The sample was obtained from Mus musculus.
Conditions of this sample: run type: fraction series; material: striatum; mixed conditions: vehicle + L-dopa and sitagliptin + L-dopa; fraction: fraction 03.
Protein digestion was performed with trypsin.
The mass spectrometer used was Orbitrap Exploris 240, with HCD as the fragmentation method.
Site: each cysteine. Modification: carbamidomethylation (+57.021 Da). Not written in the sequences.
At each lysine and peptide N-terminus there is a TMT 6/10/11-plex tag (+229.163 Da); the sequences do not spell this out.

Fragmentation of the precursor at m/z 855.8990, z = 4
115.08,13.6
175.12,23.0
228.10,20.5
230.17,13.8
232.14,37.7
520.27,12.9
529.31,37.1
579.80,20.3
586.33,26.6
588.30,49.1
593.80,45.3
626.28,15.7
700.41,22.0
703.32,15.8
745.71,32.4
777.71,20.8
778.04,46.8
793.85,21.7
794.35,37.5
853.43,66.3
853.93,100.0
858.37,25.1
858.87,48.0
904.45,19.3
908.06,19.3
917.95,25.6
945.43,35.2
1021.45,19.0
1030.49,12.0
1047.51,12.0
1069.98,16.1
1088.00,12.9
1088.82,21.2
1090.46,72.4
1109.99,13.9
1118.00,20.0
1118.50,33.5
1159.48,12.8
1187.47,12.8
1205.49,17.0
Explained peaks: y_1 +R = 175.12, y_2 +G = 232.14, y_5 +QVE = 588.30, y_6 +D = 703.32, y_10 = 1090.46, y_11 +D = 1205.49, y_14++ +PQR = 793.85, y_15++ +E = 858.37, y_20++ = 1118.00, b_3 +GLE = 529.31, b_4 +G = 586.33, b_7 +PW(diox)E = 1030.49, b_8++ +R = 593.80, b_13++ = 853.43, b_14++ +E = 917.95, b_18+++ = 777.71, y_11-H2O = 1187.47, int. PPPLD = 520.27, tag ion = 230.17, b_18+++ isotope = 778.04, y_14++ isotope = 794.35, b_13++ isotope = 853.93, y_15++ isotope = 858.87, y_20++ isotope = 1118.50
Suggested sequence: GLEGPW(diox)ERPPPLDEPQRDGNSEDQVEGR
ID confidence: about even, 40%
Precursor neutral mass: 3419.567 Da